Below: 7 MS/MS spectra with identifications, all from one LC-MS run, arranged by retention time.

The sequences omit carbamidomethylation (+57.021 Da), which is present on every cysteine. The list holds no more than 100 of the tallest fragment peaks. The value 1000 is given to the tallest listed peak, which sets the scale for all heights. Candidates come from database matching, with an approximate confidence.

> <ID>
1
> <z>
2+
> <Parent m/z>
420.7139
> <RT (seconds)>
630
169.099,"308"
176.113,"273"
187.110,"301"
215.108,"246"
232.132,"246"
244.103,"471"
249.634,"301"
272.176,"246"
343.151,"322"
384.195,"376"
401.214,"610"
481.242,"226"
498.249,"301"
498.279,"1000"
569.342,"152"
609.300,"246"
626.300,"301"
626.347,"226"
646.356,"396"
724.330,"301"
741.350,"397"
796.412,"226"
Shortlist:
- VDQPPER - confident
Molecular formula: C35H57N11O13
Theoretical neutral mass: 839.4137 Da
Identified fragments: 187.110 (a2) | 215.108 (b2) | 249.634 (y4(2+)) | 343.151 (b3) | 384.195 (y3-NH3) | 401.214 (y3) | 481.242 (y4-NH3) | 498.279 (y4) | 609.300 (y5-NH3) | 626.347 (y5) | 724.330 (y6-NH3) | 741.350 (y6)

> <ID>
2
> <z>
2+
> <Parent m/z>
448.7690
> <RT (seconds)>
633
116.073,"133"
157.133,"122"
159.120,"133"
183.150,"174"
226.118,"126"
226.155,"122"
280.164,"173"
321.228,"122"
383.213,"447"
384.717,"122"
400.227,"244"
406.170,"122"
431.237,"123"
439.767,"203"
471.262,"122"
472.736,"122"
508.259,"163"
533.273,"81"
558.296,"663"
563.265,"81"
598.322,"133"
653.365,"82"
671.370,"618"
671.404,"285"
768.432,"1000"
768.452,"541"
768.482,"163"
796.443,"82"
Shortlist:
- KPLSAPGAR - confident
Molecular formula: C39H69N13O11
Theoretical neutral mass: 895.5240 Da
Identified fragments: 226.118 (internal APG) | 226.155 (b2) | 321.228 (b3-H2O) | 384.717 (y8(2+)) | 400.227 (y4) | 439.767 (parent-H2O(2+)) | 471.262 (y5) | 558.296 (y6) | 653.365 (y7-H2O) | 671.370 (y7) | 768.432 (y8)

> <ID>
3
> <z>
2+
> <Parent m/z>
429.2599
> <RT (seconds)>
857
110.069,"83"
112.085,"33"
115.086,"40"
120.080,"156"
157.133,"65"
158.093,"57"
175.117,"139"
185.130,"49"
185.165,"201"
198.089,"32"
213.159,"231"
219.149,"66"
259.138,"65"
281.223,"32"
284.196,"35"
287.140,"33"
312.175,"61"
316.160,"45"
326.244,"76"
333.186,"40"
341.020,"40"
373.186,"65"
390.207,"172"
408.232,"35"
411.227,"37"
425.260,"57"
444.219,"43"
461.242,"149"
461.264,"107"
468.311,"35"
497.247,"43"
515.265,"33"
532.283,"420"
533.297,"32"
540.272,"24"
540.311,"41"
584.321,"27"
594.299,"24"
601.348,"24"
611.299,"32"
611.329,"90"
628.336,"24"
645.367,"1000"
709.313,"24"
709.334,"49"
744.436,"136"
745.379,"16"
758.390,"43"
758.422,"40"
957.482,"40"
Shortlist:
- IVLAAGGTR - probable
Molecular formula: C37H68N12O11
Theoretical neutral mass: 856.5131 Da
Identified fragments: 112.085 (Imm-R-NH3) | 157.133 (internal LA-CO) | 158.093 (y1-NH3) | 175.117 (y1) | 185.130 (internal LA) | 185.165 (a2) | 213.159 (b2) | 259.138 (y2-NH3) | 284.196 (internal VLA) | 316.160 (y3-NH3) | 326.244 (b3) | 333.186 (y3) | 373.186 (y4-NH3) | 390.207 (y4) | 444.219 (y5-NH3) | 461.242 (y5) | 468.311 (b5) | 515.265 (y6-NH3) | 532.283 (y6) | 628.336 (y7-NH3) | 645.367 (y7) | 744.436 (y8)

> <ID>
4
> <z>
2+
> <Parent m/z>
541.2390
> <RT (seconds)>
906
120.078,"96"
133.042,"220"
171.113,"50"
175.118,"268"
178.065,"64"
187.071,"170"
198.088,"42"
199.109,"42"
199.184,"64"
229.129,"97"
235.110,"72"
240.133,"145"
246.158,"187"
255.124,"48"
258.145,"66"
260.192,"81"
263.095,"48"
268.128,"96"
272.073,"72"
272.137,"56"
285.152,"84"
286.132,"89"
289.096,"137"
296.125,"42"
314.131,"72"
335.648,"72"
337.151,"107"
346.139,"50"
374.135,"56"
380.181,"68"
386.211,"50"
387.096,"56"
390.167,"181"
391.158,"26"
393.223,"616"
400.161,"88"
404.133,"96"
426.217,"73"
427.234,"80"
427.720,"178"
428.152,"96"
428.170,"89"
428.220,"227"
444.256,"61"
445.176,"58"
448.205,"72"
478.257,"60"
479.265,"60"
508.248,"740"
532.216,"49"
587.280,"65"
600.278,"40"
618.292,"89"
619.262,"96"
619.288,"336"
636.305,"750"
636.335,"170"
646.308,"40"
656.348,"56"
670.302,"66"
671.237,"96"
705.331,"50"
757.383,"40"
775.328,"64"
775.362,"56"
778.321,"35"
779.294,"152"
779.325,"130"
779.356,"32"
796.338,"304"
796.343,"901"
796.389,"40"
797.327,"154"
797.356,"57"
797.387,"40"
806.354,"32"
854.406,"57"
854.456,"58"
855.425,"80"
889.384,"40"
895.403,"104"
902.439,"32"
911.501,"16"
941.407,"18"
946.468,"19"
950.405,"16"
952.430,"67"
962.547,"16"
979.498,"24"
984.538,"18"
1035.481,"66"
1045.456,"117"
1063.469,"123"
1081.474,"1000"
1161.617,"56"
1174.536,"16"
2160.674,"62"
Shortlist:
- EGVCQDFAR - confident
Molecular formula: C44H68N14O16S
Theoretical neutral mass: 1080.4658 Da
Identified fragments: 133.042 (Imm-C(cam)) | 175.118 (y1) | 187.071 (b2) | 229.129 (y2-NH3) | 246.158 (y2) | 258.145 (a3) | 268.128 (b3-H2O) | 289.096 (internal CQ) | 391.158 (internal QDF) | 393.223 (y3) | 428.152 (b4-H2O) | 448.205 (y7(2+)) | 508.248 (y4) | 618.292 (y5-H2O) | 619.288 (y5-NH3) | 636.305 (y5) | 671.237 (b6-H2O) | 778.321 (y6-H2O) | 796.343 (y6) | 797.356 (y6 13C) | 895.403 (y7) | 952.430 (y8) | 1081.474 (parent)

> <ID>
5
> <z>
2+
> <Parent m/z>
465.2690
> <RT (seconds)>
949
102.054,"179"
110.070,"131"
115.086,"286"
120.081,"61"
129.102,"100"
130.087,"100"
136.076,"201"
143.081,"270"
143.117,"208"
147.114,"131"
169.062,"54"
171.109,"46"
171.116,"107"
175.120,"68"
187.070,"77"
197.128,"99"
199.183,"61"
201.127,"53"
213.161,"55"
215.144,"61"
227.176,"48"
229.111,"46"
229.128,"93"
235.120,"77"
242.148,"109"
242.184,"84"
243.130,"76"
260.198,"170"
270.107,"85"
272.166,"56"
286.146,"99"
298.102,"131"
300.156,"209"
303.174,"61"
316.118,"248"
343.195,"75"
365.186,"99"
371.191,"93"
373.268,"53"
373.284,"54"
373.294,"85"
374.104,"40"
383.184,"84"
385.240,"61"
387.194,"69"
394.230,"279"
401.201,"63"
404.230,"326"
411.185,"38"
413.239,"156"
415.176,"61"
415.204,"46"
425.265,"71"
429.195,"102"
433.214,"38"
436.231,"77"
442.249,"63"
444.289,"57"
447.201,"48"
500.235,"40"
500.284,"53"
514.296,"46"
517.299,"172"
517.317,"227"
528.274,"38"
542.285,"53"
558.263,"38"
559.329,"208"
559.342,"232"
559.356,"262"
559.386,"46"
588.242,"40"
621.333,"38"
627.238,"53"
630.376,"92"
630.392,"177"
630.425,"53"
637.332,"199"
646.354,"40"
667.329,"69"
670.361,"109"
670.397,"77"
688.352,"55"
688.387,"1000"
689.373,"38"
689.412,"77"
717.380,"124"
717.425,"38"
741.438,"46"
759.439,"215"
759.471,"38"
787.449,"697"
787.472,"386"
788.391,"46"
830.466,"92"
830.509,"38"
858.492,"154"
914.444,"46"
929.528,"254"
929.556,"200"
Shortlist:
- AAVEGEILK - confident
Molecular formula: C41H72N10O14
Theoretical neutral mass: 928.5229 Da
Identified fragments: 102.054 (Imm-E) | 115.086 (a2) | 129.102 (y1-H2O) | 130.087 (y1-NH3) | 143.081 (b2) | 147.114 (y1) | 242.148 (b3) | 242.184 (y2-H2O) | 260.198 (y2) | 298.102 (internal EGE-H2O) | 300.156 (internal AVE) | 316.118 (internal EGE) | 343.195 (a4) | 371.191 (b4) | 373.284 (y3) | 394.230 (y7(2+)) | 413.239 (internal GEIL) | 415.176 (internal VEGE) | 429.195 (internal EGEI) | 559.342 (y5) | 688.387 (y6) | 787.449 (y7) | 858.492 (y8) | 929.528 (parent)

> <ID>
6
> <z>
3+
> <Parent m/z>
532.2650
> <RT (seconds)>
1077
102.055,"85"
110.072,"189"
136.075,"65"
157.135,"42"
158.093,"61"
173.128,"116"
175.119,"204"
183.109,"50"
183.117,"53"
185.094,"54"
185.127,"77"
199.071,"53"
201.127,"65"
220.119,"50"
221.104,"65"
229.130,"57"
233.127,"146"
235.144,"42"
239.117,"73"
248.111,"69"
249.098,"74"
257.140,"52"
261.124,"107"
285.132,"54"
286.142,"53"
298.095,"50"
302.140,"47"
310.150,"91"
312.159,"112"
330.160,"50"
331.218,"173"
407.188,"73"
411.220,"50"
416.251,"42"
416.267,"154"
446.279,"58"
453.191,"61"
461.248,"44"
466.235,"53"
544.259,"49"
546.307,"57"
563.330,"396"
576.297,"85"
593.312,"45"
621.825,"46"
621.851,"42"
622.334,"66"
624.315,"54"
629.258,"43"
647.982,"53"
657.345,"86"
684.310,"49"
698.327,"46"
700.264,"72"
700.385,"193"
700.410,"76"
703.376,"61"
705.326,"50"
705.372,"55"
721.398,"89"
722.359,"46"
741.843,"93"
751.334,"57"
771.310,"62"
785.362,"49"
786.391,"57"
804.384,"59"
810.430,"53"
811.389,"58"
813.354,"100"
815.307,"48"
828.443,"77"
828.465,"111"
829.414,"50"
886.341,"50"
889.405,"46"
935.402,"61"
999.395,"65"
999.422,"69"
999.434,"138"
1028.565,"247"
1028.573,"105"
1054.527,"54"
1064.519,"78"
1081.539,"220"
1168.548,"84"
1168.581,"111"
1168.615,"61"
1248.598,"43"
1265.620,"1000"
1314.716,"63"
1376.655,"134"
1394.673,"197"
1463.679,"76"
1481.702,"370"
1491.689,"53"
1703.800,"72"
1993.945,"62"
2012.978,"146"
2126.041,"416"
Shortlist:
- LSEPSPYVEFDRR - confident
Molecular formula: C71H107N19O23
Theoretical neutral mass: 1593.7787 Da
Identified fragments: 102.055 (Imm-E) | 136.075 (Imm-Y) | 158.093 (y1-NH3) | 173.128 (a2) | 175.119 (y1) | 183.109 (b2-H2O) | 201.127 (b2) | 312.159 (b3-H2O) | 330.160 (b3) | 331.218 (y2) | 411.220 (y6(2+)) | 576.297 (y4-NH3) | 593.312 (y4) | 624.315 (y10-H2O(2+)) | 705.326 (y5-NH3) | 722.359 (y5) | 751.334 (internal PYVEFD) | 804.384 (y6-NH3) | 1064.519 (y8-NH3) | 1081.539 (y8) | 1168.581 (y9) | 1248.598 (y10-NH3) | 1265.620 (y10) | 1376.655 (y11-H2O) | 1394.673 (y11) | 1463.679 (y12-H2O) | 1481.702 (y12)

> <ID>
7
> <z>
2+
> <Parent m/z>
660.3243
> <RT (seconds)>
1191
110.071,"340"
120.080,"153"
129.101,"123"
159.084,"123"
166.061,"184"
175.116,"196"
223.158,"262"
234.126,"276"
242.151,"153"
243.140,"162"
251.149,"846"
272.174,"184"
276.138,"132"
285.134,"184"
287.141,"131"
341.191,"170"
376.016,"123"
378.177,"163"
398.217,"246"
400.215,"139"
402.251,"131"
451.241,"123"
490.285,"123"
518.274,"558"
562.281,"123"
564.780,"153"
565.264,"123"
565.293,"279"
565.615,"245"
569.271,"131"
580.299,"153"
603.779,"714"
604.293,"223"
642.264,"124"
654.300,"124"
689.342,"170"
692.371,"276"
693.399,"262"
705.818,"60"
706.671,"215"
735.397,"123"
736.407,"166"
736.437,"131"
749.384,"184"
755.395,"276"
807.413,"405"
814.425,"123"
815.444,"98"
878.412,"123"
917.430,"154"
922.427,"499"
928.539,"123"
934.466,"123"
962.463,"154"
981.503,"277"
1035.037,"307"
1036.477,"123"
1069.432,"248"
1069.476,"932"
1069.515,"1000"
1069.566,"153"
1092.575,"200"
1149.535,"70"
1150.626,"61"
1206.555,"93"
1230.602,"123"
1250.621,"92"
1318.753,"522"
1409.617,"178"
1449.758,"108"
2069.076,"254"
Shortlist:
- IHFDDLQFER - confident
Molecular formula: C60H86N16O18
Theoretical neutral mass: 1318.6306 Da
Identified fragments: 110.071 (Imm-H) | 120.080 (Imm-F) | 175.116 (y1) | 223.158 (a2) | 251.149 (b2) | 287.141 (y2-NH3) | 398.217 (b3) | 603.779 (y9(2+)) | 692.371 (y5) | 807.413 (y6) | 922.427 (y7) | 1069.476 (y8) | 1206.555 (y9)

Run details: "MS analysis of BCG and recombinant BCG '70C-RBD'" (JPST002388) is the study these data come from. Conditions of this sample: organism: Mycobacterium bovis BCG; medium: Sauton medium; extract: SDS-PAGE gel band, in-gel trypsin digest. Peptides were produced with trypsin as the protease. Acquired on TripleTOF 5600.